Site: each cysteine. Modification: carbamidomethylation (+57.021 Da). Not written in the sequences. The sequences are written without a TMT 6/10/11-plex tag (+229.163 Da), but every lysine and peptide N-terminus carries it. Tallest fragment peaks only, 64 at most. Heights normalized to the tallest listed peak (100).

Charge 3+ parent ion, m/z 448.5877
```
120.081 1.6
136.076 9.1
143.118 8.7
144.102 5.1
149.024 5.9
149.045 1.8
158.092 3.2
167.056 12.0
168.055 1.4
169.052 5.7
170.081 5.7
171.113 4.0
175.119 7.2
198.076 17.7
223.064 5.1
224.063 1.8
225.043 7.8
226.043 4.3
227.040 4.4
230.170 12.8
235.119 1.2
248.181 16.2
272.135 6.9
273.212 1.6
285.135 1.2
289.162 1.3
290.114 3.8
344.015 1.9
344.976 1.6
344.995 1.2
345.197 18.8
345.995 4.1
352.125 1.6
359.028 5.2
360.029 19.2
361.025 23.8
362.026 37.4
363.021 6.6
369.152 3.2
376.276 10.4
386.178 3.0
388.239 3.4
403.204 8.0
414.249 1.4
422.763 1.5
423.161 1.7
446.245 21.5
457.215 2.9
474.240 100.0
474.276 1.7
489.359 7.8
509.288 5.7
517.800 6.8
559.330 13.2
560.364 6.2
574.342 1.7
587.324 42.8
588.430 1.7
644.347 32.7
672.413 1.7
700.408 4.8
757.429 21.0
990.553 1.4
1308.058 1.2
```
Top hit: DEILGIANNR (0.99)
Modifications: only the fixed ones; Molecular formula: C54[13C]4H99N16[15N]O19; Precursor error: +0.4 ppm; Explained intensity: 54%; Bond coverage: 8 of 9; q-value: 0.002; Source protein: Fermitin family homolog 3 (FERMT3, Q86UX7); Species: Homo sapiens; Stretches of unproven order: I6-A7
What each peak is:
b2 474.240
b3 587.324
y6 644.347
a2 446.245
b5 757.429
b1 345.197
a3 559.330
cleaved tag 230.170
internal LG-CO 143.118
y3 403.204
y1 175.119
y2-NH3 272.135
b4 700.408
internal LG 171.113
y1-NH3 158.092
y3-NH3 386.178
y4-NH3 457.215
a4 672.413
y2 289.162

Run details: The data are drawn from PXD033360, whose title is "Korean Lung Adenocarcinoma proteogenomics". Taxon: Homo sapiens. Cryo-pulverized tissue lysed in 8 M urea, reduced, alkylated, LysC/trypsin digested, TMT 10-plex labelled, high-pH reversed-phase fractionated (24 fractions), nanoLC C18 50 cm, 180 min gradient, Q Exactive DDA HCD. Experimental condition: material: lung tissue; clinical group: never-smoker lung adenocarcinoma without EGFR or ALK alteration; extract: tryptic peptides, high-pH reversed-phase fraction, global proteome; fraction: 12. Cleaved with trypsin. MS2 spectra: HCD, acquired on Q Exactive.